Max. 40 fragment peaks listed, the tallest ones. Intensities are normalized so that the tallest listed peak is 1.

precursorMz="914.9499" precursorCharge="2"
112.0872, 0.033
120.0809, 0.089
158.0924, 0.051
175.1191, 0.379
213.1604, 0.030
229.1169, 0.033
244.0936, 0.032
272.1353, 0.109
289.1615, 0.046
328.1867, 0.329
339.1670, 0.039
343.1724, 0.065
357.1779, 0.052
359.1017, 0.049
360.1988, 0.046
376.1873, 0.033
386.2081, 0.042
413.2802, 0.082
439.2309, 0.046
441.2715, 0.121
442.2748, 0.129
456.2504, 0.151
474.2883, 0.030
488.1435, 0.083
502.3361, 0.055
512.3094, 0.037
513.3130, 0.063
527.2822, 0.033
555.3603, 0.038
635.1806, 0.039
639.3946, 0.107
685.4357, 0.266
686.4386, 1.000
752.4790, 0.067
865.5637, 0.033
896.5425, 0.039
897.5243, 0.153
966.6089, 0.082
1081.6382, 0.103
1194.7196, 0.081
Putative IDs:
1. C[+39.9949]TNEM[+15.9949]LDTLLHTLIR, 70%
Explained peaks:
112.0872,imm R-NH3
158.0924,y1-NH3+
175.1191,y1+
359.1017,b3+
488.1435,b4+
502.3361,y4+
635.1806,b5+
639.3946,y5+
752.4790,y6+
865.5637,y7+
966.6089,y8+
1081.6382,y9+
1194.7196,y10+

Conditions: Species listed for the study: Spodoptera frugiperda and Trichoplusia ni. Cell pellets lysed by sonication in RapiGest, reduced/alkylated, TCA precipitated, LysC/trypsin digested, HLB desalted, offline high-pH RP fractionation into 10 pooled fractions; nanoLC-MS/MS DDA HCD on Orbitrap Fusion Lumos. Conditions of this sample: strain: Sf21; material: cells; extract: tryptic peptides, high pH reversed-phase prefractionated; method: MaxQuant Andromeda peak list, HCD FTMS. The digesting enzyme was trypsin. Charge deconvolution was applied to those fragments whose charge was readable.